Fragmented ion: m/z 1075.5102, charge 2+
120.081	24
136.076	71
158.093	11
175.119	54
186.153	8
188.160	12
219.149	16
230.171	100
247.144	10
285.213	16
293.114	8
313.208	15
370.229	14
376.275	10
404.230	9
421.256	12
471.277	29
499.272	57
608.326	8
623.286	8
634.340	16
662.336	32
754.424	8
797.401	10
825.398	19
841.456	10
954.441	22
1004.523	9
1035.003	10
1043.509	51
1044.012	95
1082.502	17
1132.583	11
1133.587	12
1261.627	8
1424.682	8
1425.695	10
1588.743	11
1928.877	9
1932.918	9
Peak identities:
- 175.12: y1+
- 421.26: y3+
- 754.42: y6+
- 841.46: y7+
- 1004.52: y8+
- 1132.58: y9+
- 1261.63: y10+
- 1424.68: y11+
- 158.09: y1-NH3+
- 404.23: y3-NH3+
- 370.23: b2-CH4SO+
- 499.27: b3-CH4SO+
- 662.34: b4-CH4SO+
- 825.40: b5-CH4SO+
- 954.44: b6-CH4SO+
- 1082.50: b7-CH4SO+
- 1043.51: parent-CH4SO++
- 120.08: imm(F)
- 136.08: imm(Y)
- 230.17: cleaved tag
- 1044.01: parent-CH4SO++ isotope
- 1133.59: y9+ isotope
- 1425.70: y11+ isotope
Call: (+229.16)-M(+15.99)GEYYEQYSAYVFVR
Assignment confidence: secure
Molecular formula: C97[13C]4H141N20[15N]O29S
Calculated mass: 2149.0029 Da
Bonds covered: 8 of 14
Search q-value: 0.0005
Source protein: Myomesin-1 (Myom1, Q62234)
Neutral mass: 2149.006 Da
Order taken from the database: M1-Y4, A10-V12, F13-V14

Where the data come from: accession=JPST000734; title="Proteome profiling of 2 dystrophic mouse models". Species of origin: Mus musculus. Sample conditions: strain: C57BL/6 background; material: tibialis anterior muscle; health: mixed: healthy and Duchenne muscular dystrophy models; multiplexed genotypes: wild type, mdx, mdx52 (3 mice each); fraction: IEF fraction 49. The proteins had been digested by trypsin. Acquisition details: instrument Q Exactive, fragmentation HCD.